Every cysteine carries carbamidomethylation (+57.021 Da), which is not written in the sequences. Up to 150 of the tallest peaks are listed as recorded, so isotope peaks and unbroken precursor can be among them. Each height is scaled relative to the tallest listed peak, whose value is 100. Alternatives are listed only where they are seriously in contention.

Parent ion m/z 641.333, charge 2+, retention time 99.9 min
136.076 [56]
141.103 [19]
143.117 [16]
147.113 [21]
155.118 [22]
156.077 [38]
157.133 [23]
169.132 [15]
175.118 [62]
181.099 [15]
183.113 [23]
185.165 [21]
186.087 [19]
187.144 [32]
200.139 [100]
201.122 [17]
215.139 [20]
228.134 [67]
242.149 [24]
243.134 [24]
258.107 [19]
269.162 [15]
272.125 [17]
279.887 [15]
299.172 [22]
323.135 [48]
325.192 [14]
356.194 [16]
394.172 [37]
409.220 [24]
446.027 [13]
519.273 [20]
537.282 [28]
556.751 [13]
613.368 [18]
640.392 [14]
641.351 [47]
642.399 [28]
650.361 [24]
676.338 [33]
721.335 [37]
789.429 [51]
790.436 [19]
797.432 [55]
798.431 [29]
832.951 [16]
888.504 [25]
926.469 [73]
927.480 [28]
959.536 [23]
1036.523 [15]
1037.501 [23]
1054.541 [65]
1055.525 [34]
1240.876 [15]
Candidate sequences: {"NLQEFLQYAR": "99%"}
Bonds covered: 8 of 9 | Source protein: Extra-cytoplasmic solute receptor (bug, Q1LBX6) | Protein positions: 136-145 | Protein's organism: Cupriavidus metallidurans | Order taken from the database: N1-L2
Interpreted peaks: 200.139 a2 | 926.469 y7 | 228.134 b2 | 1054.541 y8 | 175.118 y1 | 136.076 immonium Y | 797.432 y6 | 798.431 y6 13C | 927.480 y7 13C | 537.282 y4 | 650.361 y5 | 409.220 y3 | 242.149 internal-LQ | 1037.501 y8-NH3 | 258.107 internal-QE | 356.194 b3 | 1036.523 b8

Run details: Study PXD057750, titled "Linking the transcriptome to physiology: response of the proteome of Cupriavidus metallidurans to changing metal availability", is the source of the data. Sample: Cupriavidus metallidurans CH34. Sample details: medium: Tris-buffered mineral salt medium with sodium gluconate. Peptides were produced with trypsin as the protease. Instrument: Orbitrap Exploris 480, HCD.